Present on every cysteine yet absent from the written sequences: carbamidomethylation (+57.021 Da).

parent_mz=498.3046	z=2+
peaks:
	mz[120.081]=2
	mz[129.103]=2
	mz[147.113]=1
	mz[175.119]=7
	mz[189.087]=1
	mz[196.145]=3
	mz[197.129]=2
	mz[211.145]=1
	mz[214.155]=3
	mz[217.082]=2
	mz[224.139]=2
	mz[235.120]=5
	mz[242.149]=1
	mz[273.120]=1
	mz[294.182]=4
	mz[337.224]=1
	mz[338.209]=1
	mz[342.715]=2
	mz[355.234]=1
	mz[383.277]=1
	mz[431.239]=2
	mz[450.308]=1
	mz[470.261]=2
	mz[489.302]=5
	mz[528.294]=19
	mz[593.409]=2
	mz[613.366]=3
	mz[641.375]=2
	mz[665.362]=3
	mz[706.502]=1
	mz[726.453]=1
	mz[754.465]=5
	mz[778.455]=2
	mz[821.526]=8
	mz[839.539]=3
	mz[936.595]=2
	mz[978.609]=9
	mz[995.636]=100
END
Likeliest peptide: QLLIPHFK (prob. 99%)
Calculated monoisotopic mass: 994.5964 Da
Explained intensity: 25%
Bond coverage: 6 of 7
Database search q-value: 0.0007
Protein match: Alpha N-terminal protein methyltransferase 1 (LOC113501555, A0A7E5WD14)
Location: 75-82
Species: Trichoplusia ni
Order taken from the database: Q1-L2
Peaks accounted for:
  120.081 imm. F
  129.103 y(1)-H2O
  147.113 y(1)
  214.155 a(2)
  224.139 b(2)-H2O
  242.149 b(2)
  294.182 y(2)
  337.224 b(3)-H2O
  338.209 b(3)-NH3
  342.715 b(6)-H2O²⁺
  355.234 b(3)
  431.239 y(3)
  450.308 b(4)-H2O
  489.302 prec-H2O²⁺
  528.294 y(4)
  641.375 y(5)
  754.465 y(6)

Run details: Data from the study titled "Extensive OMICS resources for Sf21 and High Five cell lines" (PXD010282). Species in the dataset: Spodoptera frugiperda and Trichoplusia ni. Sample conditions: strain: High Five; material: cells; extract: tryptic peptides, high pH reversed-phase prefractionated; method: MaxQuant Andromeda peak list, HCD FTMS. Peptides were produced with trypsin as the protease. Processing: isotope clusters collapsed and converted to charge 1; other peaks left as measured.